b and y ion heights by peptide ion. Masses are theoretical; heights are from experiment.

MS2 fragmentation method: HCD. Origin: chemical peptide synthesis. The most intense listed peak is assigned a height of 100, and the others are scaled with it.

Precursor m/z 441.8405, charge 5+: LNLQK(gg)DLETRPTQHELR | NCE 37
175.119, 44 (y1)
228.134, 52 (b2)
277.656, 25 (y4++)
288.203, 80 (y2)
341.218, 13 (b3)
379.876, 15 (y9+++)
392.209, 2 (y6++)
417.246, 46 (y3)
422.890, 3 (y10+++)
440.735, 12 (y7++)
460.585, 6 (y11+++)
498.927, 3 (y12+++)
518.786, 8 (y8++)
554.305, 38 (y4)
569.310, 100 (y9++)
585.312, 6 (b9++)
633.831, 85 (y10++)
682.363, 13 (y5)
690.373, 60 (y11++)
747.887, 68 (y12++)
783.411, 7 (y6)
826.442, 4 (b6)
868.956, 4 (y13++)
880.464, 34 (y7)

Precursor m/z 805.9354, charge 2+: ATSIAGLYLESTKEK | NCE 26
147.113, 3 (y1)
173.092, 6 (b2)
260.124, 6 (b3)
373.208, 13 (b4)
444.245, 7 (b5)
505.298, 6 (y4)
592.330, 23 (y5)
619.835, 24 (y11++)
676.377, 15 (y12++)
719.893, 48 (y13++)
721.373, 24 (y6)
770.417, 14 (y14++)
834.457, 36 (y7)
997.520, 70 (y8)
1110.604, 19 (y9)
1167.626, 100 (y10)
1238.663, 79 (y11)
1438.779, 12 (y13)

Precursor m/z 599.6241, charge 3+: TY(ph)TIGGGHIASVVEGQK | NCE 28
147.113, 22 (y1)
332.193, 7 (y3)
345.085, 56 (b2)
434.173, 100 (b8++)
446.132, 27 (b3)
490.716, 16 (b9++)
526.234, 20 (b10++)
560.304, 17 (y5)
619.828, 83 (y13++)
676.370, 34 (y14++)
726.894, 98 (y15++)
746.404, 27 (y7)
817.441, 85 (y8)
848.409, 24 (y16++)
867.340, 8 (b8)
930.525, 28 (y9)

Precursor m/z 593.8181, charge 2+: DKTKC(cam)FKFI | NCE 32
132.102, 16 (y1)
244.129, 41 (b2)
279.170, 75 (y2)
345.177, 18 (b3)
407.265, 12 (y3)
421.733, 2 (y6++)
454.737, 44 (b7++)
472.257, 6 (y7++)
473.272, 9 (b4)
528.271, 100 (b8++)
536.305, 32 (y8++)
554.334, 5 (y4)
633.302, 7 (b5)
714.364, 13 (y5)
780.371, 17 (b6)
842.459, 14 (y6)
908.466, 31 (b7)
943.507, 22 (y7)
1055.534, 3 (b8)

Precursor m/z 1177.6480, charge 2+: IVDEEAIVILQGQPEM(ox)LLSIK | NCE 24
147.113, 5 (y1)
213.160, 2 (b2)
260.197, 7 (y2)
328.187, 2 (b3)
347.229, 36 (y3)
457.229, 4 (b4)
460.313, 11 (y4)
573.397, 5 (y5)
586.272, 7 (b5)
657.309, 60 (b6)
720.432, 2 (y6)
770.393, 74 (b7)
869.461, 97 (b8)
946.528, 83 (y8)
982.546, 83 (b9)
1074.586, 17 (y9)
1095.630, 32 (b10)
1131.608, 100 (y10)
1223.688, 10 (b11)
1259.666, 50 (y11)
1280.710, 12 (b12)
1372.750, 67 (y12)
1408.768, 9 (b13)
1485.834, 52 (y13)
1584.903, 33 (y14)
1697.987, 7 (y15)
1769.024, 3 (y16)
1894.983, 1 (b17)
1898.067, 1 (y17)

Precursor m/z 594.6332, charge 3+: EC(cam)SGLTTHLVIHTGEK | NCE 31
147.113, 5 (y1)
276.155, 2 (y2)
286.145, 2 (y5++)
290.081, 8 (b2)
333.177, 5 (y3)
434.225, 12 (y4)
517.293, 23 (y9++)
567.817, 13 (y10++)
571.283, 15 (y5)
618.341, 40 (y11++)
674.883, 15 (y12++)
684.367, 17 (y6)
703.394, 40 (y13++)
746.910, 100 (y14++)
783.436, 21 (y7)
818.393, 3 (b15++)
826.925, 7 (y15++)
896.520, 18 (y8)
1033.579, 8 (y9)
1134.627, 3 (y10)
1235.674, 2 (y11)